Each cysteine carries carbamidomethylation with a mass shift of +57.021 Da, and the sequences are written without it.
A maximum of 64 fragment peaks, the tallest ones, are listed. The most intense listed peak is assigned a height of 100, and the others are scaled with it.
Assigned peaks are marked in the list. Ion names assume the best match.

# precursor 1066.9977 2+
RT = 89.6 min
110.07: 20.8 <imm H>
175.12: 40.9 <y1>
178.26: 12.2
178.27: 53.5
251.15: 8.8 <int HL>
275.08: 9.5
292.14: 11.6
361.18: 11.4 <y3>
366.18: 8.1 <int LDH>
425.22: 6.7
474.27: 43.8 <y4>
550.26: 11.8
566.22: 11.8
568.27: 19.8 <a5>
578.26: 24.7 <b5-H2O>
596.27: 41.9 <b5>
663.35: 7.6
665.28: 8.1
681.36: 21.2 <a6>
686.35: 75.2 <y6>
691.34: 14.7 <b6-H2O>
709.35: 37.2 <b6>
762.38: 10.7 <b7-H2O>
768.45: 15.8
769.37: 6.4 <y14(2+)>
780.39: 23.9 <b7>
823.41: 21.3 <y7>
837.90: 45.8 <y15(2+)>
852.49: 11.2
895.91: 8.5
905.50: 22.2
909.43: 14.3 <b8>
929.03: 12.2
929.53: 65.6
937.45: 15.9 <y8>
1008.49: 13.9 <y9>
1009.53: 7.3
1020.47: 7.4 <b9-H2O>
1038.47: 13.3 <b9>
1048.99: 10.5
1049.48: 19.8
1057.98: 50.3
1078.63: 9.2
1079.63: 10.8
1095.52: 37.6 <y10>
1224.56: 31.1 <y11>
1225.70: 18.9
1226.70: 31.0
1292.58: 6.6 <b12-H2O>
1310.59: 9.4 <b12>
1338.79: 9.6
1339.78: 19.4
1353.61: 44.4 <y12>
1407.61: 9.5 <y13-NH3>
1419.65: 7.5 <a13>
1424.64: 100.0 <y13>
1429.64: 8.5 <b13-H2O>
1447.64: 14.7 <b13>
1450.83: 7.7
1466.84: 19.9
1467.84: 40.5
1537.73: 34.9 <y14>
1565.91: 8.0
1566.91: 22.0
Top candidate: ETLDHLAEESANHPDLADR
Confidence: 0.99
Alternative assignments: n/a
Mods: none; Calculated mass: 2131.9770 Da; Mass error: +1.8 ppm; Backbone bonds with an ion: 13 of 18; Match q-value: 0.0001; Taxon: Rhizobium etli; Neutral mass: 2131.981 Da; Order not fixed by the main ion series: E1-D4, P14-D15, A17-D18

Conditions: Species of origin: Rhizobium etli CFN 42. Experimental condition: strain: CFN42; material: free-living cells; setting: free-living culture; time: 6 h growth; medium: minimal medium with ammonium chloride and succinate. Protease: trypsin. The fragmentation method was HCD, and the measurements were made on LTQ.